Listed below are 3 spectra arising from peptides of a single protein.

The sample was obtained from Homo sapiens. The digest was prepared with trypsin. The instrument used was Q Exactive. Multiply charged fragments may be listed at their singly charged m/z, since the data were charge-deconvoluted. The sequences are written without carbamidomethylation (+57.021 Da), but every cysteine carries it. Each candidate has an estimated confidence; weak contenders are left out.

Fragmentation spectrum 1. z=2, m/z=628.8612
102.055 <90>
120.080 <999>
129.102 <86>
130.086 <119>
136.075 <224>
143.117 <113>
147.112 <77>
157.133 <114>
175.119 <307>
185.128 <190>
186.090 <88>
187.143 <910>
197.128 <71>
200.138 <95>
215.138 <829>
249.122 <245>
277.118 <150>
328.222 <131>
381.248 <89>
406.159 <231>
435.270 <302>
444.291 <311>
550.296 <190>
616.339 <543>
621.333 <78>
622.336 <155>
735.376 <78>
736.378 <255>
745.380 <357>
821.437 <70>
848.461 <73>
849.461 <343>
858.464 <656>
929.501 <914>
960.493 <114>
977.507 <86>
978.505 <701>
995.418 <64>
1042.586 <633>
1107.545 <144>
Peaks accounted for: 175.12 is y1 +R; 444.29 is y4 +GLV; 616.34 is y6 +GD; 745.38 is y7 +E; 858.46 is y8 +L; 929.50 is y9 +A; 1042.59 is y10 +L; 215.14 is b2 +TL; 328.22 is b3 +L; 197.13 is b2-H2O; 381.25 is b4-H2O; 187.14 is a2; 157.13 is int(LA-CO); 185.13 is int(LA); 102.06 is imm E
Proposed peptide: TLLALEGDGLVR
ID confidence: high

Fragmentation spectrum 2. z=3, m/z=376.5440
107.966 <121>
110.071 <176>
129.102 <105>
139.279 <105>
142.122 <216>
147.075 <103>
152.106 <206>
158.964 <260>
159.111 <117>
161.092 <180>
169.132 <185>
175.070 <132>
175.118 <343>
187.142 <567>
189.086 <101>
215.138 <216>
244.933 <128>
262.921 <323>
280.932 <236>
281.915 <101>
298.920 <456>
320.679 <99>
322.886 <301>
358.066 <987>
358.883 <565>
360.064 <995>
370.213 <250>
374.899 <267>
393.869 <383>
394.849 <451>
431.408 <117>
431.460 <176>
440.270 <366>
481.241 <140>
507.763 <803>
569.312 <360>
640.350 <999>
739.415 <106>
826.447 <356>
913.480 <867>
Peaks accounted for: 175.12 is y1 +R; 440.27 is y3 +HK; 569.31 is y4 +E; 640.35 is y5 +A; 320.68 is y5^2; 739.42 is y6 +V; 370.21 is y6^2; 826.45 is y7 +S; 913.48 is y8 +S; 507.76 is y9^2 +T; 215.14 is b2 +LT; 187.14 is a2; 147.08 is int(SS-CO); 161.09 is int(TS-CO); 175.07 is int(SS); 189.09 is int(TS); 110.07 is imm H
Proposed peptide: LTSSVAEHKR
ID confidence: very high

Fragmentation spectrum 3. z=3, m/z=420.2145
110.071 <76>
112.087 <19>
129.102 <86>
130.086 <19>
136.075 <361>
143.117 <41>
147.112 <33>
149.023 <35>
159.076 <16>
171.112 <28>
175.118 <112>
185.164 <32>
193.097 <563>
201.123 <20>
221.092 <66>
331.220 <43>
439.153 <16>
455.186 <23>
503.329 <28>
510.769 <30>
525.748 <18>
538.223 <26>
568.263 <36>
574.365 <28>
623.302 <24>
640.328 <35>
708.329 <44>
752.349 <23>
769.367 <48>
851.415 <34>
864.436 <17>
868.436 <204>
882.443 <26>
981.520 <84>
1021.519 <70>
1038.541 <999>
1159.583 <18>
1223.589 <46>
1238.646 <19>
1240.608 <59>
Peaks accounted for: 175.12 is y1 +R; 331.22 is y2 +R; 640.33 is y5 +GHD; 769.37 is y6 +E; 868.44 is y7 +V; 981.52 is y8 +L; 1038.54 is y9 +G; 221.09 is b2 +GY; 623.30 is y5-NH3; 851.42 is y7-NH3; 1021.52 is y9-NH3; 510.77 is y9-H2O^2; 193.10 is a2; 143.12 is int(GL-CO); 171.11 is int(GL); 439.15 is int(EGHD); 110.07 is imm H; 112.09 is imm R-NH3; 136.08 is imm Y
Proposed peptide: GYGLVEGHDRR
ID confidence: very high

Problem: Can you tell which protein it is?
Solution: Supervillin (SVIL, O95425).